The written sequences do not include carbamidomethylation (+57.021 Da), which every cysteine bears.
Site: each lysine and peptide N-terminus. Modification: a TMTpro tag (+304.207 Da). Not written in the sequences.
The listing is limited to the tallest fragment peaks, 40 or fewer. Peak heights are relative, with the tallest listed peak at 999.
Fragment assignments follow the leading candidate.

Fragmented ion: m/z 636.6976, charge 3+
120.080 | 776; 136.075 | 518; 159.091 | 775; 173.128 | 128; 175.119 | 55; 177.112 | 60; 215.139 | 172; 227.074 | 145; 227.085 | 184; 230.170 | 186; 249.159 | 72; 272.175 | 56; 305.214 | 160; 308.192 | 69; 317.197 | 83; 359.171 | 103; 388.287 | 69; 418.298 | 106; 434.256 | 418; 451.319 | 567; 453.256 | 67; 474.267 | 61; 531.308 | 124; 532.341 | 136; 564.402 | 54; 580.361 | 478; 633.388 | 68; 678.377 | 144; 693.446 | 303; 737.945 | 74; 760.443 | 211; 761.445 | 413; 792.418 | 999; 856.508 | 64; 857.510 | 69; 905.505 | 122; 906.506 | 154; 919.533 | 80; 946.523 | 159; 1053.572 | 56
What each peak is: {"792.418": "b4+", "120.080": "immonium F", "451.319": "y1+", "136.075": "immonium Y", "580.361": "y2+", "434.256": "b1+", "693.446": "y3+", "305.214": "tag ion", "678.377": "b3+", "531.308": "b2+", "905.505": "b5+", "359.171": "internal PFN", "857.510": "y4+ iso1", "856.508": "y4+"}
Putative peptide: EPFNLFYIEK
Estimated confidence: near certain
Mods: only the fixed ones; Theoretical neutral mass: 1907.0690 Da; Precursor mass error: +1.0 ppm; Share of listed intensity explained: 57%; Bond coverage: 9 of 9; Organism: Rattus norvegicus; Observed mass: 1907.071 Da; Residues the ladder does not order: none

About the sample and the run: Sample: Rattus norvegicus. Conditions of this sample: material: primary neurons. Proteins were subjected to digestion with trypsin. Acquisition instrument: Orbitrap Exploris 480. These are deconvoluted peaks, so an ion of higher charge, the precursor included, can appear at its 1+ m/z.